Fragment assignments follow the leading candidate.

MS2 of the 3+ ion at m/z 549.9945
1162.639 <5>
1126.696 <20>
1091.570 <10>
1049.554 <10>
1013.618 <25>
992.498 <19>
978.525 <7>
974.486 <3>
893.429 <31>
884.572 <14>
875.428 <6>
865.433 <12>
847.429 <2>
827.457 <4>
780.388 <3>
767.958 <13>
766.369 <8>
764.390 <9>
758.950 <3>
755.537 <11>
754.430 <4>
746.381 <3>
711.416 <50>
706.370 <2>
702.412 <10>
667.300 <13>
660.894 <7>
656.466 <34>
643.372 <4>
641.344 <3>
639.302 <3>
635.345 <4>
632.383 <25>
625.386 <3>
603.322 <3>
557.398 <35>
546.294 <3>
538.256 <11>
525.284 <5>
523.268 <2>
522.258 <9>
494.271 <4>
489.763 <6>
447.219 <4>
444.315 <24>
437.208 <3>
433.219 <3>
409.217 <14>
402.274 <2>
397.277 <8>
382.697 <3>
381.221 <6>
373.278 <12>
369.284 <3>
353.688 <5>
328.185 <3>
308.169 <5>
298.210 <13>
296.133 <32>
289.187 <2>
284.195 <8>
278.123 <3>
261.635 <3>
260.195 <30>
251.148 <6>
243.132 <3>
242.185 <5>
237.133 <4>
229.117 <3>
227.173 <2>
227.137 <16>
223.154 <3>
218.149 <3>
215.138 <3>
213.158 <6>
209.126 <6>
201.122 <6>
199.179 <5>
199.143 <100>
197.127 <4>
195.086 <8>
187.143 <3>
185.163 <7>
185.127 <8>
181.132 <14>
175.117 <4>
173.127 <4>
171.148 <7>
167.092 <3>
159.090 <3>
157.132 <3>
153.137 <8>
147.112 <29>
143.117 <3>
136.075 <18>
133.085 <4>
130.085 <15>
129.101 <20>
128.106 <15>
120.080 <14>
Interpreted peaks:
147.112 y1
260.195 y2
373.278 y3
187.143 y3^2+
444.315 y4
557.398 y5
656.466 y6
755.537 y7
884.572 y8
1013.618 y9
1126.696 y10
632.383 y11^2+
660.894 y12^2+
711.416 y13^2+
767.958 y14^2+
227.137 b2
328.185 b3
522.258 b5
261.635 b5^2+
635.345 b6
764.390 b7
382.697 b7^2+
893.429 b8
447.219 b8^2+
992.498 b9
1091.570 b10
129.101 y1-H2O
130.085 y1-NH3
242.185 y2-H2O
702.412 y13-H2O^2+
758.950 y14-H2O^2+
209.126 b2-H2O
746.381 b7-H2O
875.428 b8-H2O
974.486 b9-H2O
199.143 a2
494.271 a5
865.433 a8
157.132 LA-CO internal
167.092 GH-CO internal
185.127 LA internal
185.163 VL-CO internal
195.086 GH internal
197.127 LT-H2O internal
199.179 LL-CO internal
201.122 EV-CO internal
213.158 VL internal
215.138 LT internal
223.154 HL-CO internal
227.173 LL internal
229.117 EV internal
243.132 LE internal
251.148 HL internal
278.123 TGH-H2O internal
284.195 VLA internal
296.133 TGH internal
298.210 LAL internal
308.169 GHL internal
397.277 VLAL internal
409.217 LTGH internal
437.208 GHLE internal
Likeliest peptide: [Acetyl]-ALTGHLEEVVLALLK
Reliability: high
PTMs: acetylation on the N-terminus; Monoisotopic mass: 1646.9607 Da; Backbone bonds with an ion: 14 of 14; From protein: Annexin A1 (ANXA1, P04083); Species: Homo sapiens; Observed mass: 1646.962 Da

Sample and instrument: Species sampled: Homo sapiens. Conditions of this sample: material: cultured cells; medium: RPMI 1640 with 10% fetal calf serum. Proteolysis was carried out with trypsin. Method used for fragmentation: HCD.